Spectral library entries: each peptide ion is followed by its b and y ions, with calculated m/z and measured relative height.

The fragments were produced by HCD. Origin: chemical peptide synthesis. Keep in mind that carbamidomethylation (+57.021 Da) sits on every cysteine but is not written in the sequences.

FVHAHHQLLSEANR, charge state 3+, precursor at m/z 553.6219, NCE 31
Masse 175.119, Int. 7.00 <y1>;
Masse 247.144, Int. 12.00 <b2>;
Masse 289.162, Int. 2.00 <y2>;
Masse 345.182, Int. 3.00 <y6++>;
Masse 360.199, Int. 20.00 <y3>;
Masse 365.183, Int. 10.00 <b6++>;
Masse 384.203, Int. 28.00 <b3>;
Masse 429.212, Int. 91.99 <b7++>;
Masse 455.240, Int. 12.00 <b4>;
Masse 465.754, Int. 3.00 <y8++>;
Masse 485.754, Int. 56.01 <b8++>;
Masse 489.242, Int. 18.01 <y4>;
Masse 534.283, Int. 41.99 <y9++>;
Masse 542.296, Int. 18.01 <b9++>;
Masse 576.274, Int. 100.00 <y5>;
Masse 585.812, Int. 3.00 <b10++>;
Masse 592.299, Int. 15.00 <b5>;
Masse 602.813, Int. 33.01 <y10++>;
Masse 638.331, Int. 35.01 <y11++>;
Masse 650.333, Int. 2.00 <b11++>;
Masse 689.358, Int. 79.00 <y6>;
Masse 706.861, Int. 81.98 <y12++>;
Masse 729.358, Int. 18.01 <b6>;
Masse 756.395, Int. 6.00 <y13++>;
Masse 802.442, Int. 50.98 <y7>;
Masse 857.417, Int. 4.00 <b7>;
Masse 930.500, Int. 18.99 <y8>;
Masse 970.501, Int. 2.00 <b8>;
Masse 1067.559, Int. 9.00 <y9>;
Masse 1204.618, Int. 3.00 <y10>

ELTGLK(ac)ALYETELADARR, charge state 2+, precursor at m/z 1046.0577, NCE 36
Masse 175.119, Int. 100.00 <y1>;
Masse 243.134, Int. 25.00 <b2>;
Masse 331.220, Int. 5.00 <y2>;
Masse 401.203, Int. 28.00 <b4>;
Masse 402.257, Int. 96.00 <y3>;
Masse 514.287, Int. 18.01 <b5>;
Masse 517.284, Int. 7.00 <y4>;
Masse 612.304, Int. 7.00 <y10++>;
Masse 684.393, Int. 20.00 <b6>;
Masse 701.405, Int. 7.00 <y6>;
Masse 704.365, Int. 6.00 <y12++>;
Masse 755.430, Int. 8.00 <b7>;
Masse 789.418, Int. 6.00 <y13++>;
Masse 874.471, Int. 24.00 <y15++>;
Masse 924.994, Int. 8.00 <y16++>;
Masse 981.536, Int. 10.00 <y17++>;
Masse 1223.601, Int. 9.00 <y10>;
Masse 1390.710, Int. 35.01 <b12>;
Masse 1407.723, Int. 10.00 <y12>

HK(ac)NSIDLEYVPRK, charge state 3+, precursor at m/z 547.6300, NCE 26
Masse 147.113, Int. 2.00 <y1>;
Masse 250.171, Int. 2.00 <y4++>;
Masse 255.127, Int. 5.00 <b4++>;
Masse 303.214, Int. 1.00 <y2>;
Masse 308.172, Int. 11.00 <b2>;
Masse 311.669, Int. 5.00 <b5++>;
Masse 331.703, Int. 16.00 <y5++>;
Masse 369.182, Int. 24.00 <b6++>;
Masse 396.224, Int. 11.00 <y6++>;
Masse 400.267, Int. 56.98 <y3>;
Masse 422.215, Int. 3.00 <b3>;
Masse 425.725, Int. 11.00 <b7++>;
Masse 452.766, Int. 29.00 <y7++>;
Masse 490.246, Int. 14.00 <b8++>;
Masse 499.335, Int. 34.01 <y4>;
Masse 509.247, Int. 17.00 <b4>;
Masse 510.280, Int. 17.00 <y8++>;
Masse 571.777, Int. 4.00 <b9++>;
Masse 622.331, Int. 16.00 <b5>;
Masse 662.398, Int. 100.00 <y5>;
Masse 667.359, Int. 15.00 <y11++>;
Masse 737.358, Int. 99.02 <b6>;
Masse 747.889, Int. 4.00 <b12++>;
Masse 752.412, Int. 15.00 <y12++>;
Masse 791.441, Int. 50.00 <y6>;
Masse 850.442, Int. 36.01 <b7>;
Masse 904.525, Int. 11.00 <y7>;
Masse 979.484, Int. 40.99 <b8>;
Masse 1019.552, Int. 22.00 <y8>;
Masse 1142.548, Int. 11.00 <b9>